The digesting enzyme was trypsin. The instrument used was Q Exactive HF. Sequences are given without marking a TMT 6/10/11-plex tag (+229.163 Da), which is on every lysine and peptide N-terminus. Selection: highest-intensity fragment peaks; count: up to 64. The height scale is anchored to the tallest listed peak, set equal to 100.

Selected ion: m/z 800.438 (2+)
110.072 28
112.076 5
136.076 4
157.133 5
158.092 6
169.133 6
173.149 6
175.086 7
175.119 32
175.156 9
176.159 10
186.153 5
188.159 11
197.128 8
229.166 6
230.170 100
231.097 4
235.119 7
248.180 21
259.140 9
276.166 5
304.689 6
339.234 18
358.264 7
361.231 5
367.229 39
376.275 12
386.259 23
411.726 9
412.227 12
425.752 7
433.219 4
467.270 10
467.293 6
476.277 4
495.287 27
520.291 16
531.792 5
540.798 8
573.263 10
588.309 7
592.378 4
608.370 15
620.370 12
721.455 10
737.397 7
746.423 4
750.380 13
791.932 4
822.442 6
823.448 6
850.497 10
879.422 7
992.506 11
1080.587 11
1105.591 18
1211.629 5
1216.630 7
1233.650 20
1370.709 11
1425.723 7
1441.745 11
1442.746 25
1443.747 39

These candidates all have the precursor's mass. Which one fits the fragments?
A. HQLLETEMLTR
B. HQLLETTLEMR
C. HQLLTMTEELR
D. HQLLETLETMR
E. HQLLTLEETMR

Candidate A.

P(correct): 0.99
Identified fragments:
- whole tag, 230.170
- b1, 367.229
- y1, 175.119
- immonium H, 110.072
- b2, 495.287
- y10, 1233.650
- a1, 339.234
- y9, 1105.591
- y4, 520.291
- b3, 608.370
- y6, 750.380
- y8, 992.506
- b7, 1080.587
- b5, 850.497
- b6-18(2+), 467.270
- b4, 721.455
- y2-17, 259.140
- b7(2+), 540.798
- b5(2+), 425.752
- y10-17, 1216.630
- y7, 879.422
- a2, 467.293
- y1-17, 158.092
- y2, 276.166
- b7-18(2+), 531.792
- b8, 1211.629
- b6(2+), 476.277
- prec-17(2+), 791.932
- internal-ET, 231.097